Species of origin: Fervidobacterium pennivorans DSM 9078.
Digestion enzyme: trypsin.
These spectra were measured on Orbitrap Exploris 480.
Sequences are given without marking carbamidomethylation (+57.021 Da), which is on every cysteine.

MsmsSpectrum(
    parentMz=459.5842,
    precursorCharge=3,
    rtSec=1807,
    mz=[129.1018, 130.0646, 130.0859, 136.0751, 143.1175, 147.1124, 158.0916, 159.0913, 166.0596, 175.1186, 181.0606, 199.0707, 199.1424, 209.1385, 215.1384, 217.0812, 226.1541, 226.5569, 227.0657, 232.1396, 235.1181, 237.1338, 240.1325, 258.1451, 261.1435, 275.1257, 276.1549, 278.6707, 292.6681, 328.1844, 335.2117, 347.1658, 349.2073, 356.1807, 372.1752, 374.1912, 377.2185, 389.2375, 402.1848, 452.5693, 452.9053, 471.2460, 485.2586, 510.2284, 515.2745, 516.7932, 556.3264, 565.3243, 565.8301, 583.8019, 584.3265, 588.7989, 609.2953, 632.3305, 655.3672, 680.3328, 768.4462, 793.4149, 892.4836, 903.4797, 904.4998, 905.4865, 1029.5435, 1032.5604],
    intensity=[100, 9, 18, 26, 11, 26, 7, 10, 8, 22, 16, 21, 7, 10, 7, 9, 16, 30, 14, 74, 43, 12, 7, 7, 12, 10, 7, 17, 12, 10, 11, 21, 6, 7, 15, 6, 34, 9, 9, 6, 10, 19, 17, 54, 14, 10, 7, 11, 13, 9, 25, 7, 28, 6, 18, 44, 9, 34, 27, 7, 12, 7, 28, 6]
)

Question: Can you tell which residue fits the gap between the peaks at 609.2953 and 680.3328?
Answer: The observed gap, 71.0375, agrees with the residue mass of alanine (A), 71.0371.

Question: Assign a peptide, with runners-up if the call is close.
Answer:
1. IPHHVLAVYDGR	0.99

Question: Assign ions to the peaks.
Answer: 136.0751 [imm. Y], 158.0916 [y1-17], 175.1186 [y1], 209.1385 [int. HV-28], 232.1396 [y2], 235.1181 [int. PH], 237.1338 [int. HV], 275.1257 [int. HH], 292.6681 [b5^2], 347.1658 [y3], 349.2073 [b6^2], 372.1752 [int. PHH], 374.1912 [int. HHV], 471.2460 [int. PHHV], 485.2586 [b4], 510.2284 [y4], 515.2745 [y9^2], 583.8019 [y10^2], 584.3265 [b5], 609.2953 [y5], 632.3305 [y11^2], 655.3672 [int. PHHVLA], 680.3328 [y6], 768.4462 [b7], 793.4149 [y7], 892.4836 [y8], 1029.5435 [y9]

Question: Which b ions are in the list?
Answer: b4, b5, b6 and b7.

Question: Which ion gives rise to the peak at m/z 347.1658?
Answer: That peak, m/z 347.1658, is y3: the last 3 residues (DGR), charge 1+.

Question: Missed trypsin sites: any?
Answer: None.

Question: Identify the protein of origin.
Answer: Glycine--tRNA ligase beta subunit (glyS, H9UCQ5), residues 154 to 165.